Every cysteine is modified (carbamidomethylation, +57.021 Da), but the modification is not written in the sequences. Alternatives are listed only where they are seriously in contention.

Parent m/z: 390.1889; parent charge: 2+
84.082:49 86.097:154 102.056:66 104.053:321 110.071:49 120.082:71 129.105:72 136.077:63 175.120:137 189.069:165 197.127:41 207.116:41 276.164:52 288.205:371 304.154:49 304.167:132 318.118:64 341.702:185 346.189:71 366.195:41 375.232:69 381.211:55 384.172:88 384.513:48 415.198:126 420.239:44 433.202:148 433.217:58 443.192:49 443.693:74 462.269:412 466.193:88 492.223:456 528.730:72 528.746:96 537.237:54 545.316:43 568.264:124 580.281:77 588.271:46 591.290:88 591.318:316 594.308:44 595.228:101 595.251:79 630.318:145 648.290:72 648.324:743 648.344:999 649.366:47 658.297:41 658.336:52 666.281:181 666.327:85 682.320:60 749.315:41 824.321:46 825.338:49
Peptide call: MGESSLR
Posterior probability: 99%
Alternatives: none in contention
PTMs: none; Formula: C30H54N10O12S; Calculated monoisotopic mass: 778.3643 Da; Error: -1.4 ppm; Bonds covered: 6 of 6; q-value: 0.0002; Precursor neutral mass: 778.363 Da
Matched peaks: y1 175.12; y2 288.21; y3 375.23; y4 462.27; y5 591.32; y6 648.32; b2 189.07; b3 318.12; y6-H2O 630.32; imm L/I 86.10; imm E 102.06; imm M 104.05

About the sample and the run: The sample was obtained from Homo sapiens. Cleaved with trypsin. Instrument of acquisition: TripleTOF 5600.